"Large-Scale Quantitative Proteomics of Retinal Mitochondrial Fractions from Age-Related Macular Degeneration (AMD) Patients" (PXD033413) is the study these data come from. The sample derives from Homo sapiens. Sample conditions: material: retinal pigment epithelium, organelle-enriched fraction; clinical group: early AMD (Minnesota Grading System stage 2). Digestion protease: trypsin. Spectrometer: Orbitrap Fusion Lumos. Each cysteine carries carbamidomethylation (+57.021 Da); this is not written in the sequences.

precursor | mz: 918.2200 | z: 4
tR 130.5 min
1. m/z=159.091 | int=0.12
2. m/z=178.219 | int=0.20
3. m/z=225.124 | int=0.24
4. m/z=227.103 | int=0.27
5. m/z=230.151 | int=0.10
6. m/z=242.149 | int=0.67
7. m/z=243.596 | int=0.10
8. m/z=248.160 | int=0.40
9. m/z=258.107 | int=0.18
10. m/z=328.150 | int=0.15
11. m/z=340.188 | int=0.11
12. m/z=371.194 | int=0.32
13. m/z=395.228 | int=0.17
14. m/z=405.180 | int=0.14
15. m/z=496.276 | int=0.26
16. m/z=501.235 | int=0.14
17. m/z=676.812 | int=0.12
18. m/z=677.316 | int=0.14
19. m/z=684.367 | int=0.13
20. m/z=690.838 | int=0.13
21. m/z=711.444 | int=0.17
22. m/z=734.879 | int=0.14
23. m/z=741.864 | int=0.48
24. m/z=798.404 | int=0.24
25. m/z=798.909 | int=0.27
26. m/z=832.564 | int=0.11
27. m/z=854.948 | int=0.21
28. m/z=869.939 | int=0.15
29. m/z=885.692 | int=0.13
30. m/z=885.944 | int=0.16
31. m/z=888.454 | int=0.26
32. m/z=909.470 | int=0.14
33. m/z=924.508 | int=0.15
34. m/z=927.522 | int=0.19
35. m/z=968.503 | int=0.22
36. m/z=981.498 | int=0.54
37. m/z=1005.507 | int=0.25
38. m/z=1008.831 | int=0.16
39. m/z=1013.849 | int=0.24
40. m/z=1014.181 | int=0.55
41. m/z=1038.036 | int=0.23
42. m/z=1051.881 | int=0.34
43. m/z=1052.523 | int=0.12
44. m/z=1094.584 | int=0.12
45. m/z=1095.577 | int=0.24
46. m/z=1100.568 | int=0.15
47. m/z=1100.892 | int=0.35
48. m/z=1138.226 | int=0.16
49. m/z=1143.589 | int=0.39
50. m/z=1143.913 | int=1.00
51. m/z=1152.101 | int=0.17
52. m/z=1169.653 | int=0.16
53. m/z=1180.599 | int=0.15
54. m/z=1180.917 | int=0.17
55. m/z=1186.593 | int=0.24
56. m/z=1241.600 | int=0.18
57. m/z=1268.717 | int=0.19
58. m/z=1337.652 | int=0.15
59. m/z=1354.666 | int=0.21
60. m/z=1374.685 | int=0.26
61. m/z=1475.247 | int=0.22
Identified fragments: [(248.160, "y2 +TK"), (395.228, "y3 +F"), (496.276, "y4 +T"), (888.454, "y16^2"), (981.498, "y17^2 +W"), (1038.036, "y18^2 +L"), (1094.584, "y19^2 +L"), (1152.101, "y20^2 +D"), (1013.849, "y26^3"), (1100.568, "y28^3 +FI"), (1143.589, "y29^3 +E"), (242.149, "b2 +IQ"), (371.194, "b3 +E"), (924.508, "b7"), (741.864, "b12^2"), (798.404, "b13^2 +L"), (854.948, "b14^2 +L"), (230.151, "y2-H2O"), (225.124, "b2-NH3"), (501.235, "b4-NH3"), (328.150, "internal PET"), (405.180, "internal QEF"), (159.091, "imm W"), (798.909, "b13^2 iso1"), (1014.181, "y26^3 iso1")]
Top hit: IQEFIHRPSMQDLLWVTRPLMQNGGPETFTK
Posterior probability: 0.90
Alternative assignments: none
Chemical formula: C165H257N45O46S2; Theoretical neutral mass: 3668.8596 Da; Explained intensity: 48%; Bond coverage: 12 of 30; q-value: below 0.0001; Protein match: Retinal-specific phospholipid-transporting ATPase ABCA4 (ABCA4, P78363); Residues: 284-314; Taxon: Homo sapiens; Residues the ladder does not order: I1-Q2, F4-I5, H6-R7, P8-Q11, V16-E27, T30-K31